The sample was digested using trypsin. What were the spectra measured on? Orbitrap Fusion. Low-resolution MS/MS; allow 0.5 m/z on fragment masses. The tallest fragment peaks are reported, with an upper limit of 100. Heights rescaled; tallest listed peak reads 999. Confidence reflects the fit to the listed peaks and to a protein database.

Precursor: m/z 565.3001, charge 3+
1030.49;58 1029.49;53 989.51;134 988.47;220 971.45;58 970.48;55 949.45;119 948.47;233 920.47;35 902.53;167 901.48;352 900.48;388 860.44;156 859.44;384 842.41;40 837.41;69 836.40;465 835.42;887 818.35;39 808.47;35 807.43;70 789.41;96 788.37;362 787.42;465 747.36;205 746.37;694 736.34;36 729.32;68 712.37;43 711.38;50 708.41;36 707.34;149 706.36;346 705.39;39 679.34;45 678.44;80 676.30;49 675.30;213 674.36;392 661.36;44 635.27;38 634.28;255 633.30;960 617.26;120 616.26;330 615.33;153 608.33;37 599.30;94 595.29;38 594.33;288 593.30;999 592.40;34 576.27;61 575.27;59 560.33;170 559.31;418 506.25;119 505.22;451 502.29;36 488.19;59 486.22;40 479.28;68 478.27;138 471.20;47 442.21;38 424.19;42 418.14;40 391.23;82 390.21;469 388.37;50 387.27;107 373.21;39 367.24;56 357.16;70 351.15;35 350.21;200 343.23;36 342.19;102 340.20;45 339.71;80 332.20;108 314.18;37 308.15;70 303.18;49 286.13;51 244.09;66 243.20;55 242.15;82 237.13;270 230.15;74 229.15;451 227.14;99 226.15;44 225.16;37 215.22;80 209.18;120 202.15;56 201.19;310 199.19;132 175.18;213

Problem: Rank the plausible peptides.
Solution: HVIQDIELLQDSQR
Estimated probability: 0.99
Other contenders: none

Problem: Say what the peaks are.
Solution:
ion	m/z
y1	175.18
a2	209.18
b2	237.13
y2-NH3	286.13
y2	303.18
b3-H2O	332.20
b3	350.21
b3 13C	351.15
y3-NH3	373.21
y3	390.21
y3 13C	391.23
b4	478.27
y4-NH3	488.19
y4	505.22
y4 13C	506.25
p-H2O 3+	559.31
b5-H2O	575.27
b5-NH3	576.27
b5	593.30
b5 13C	594.33
y5-H2O	615.33
y5-NH3	616.26
y5-NH3 13C	617.26
y5	633.30
y5 13C	634.28
b6	706.36
b6 13C	707.34
y6	746.37
y6 13C	747.36
b7	835.42
b7 13C	836.40
y7	859.44
y7 13C	860.44
b8	948.47
b8 13C	949.45
y8	988.47
y8 13C	989.51

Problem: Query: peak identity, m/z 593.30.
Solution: Peak m/z 593.30 -> b5: the first 5 residues (HVIQD), charge 1+.

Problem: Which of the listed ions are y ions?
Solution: y1, y2, y3, y4, y5, y6, y7 and y8.

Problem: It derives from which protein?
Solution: Cyanophycin synthetase (Tery_1965, Q113V7), residues 877 to 890.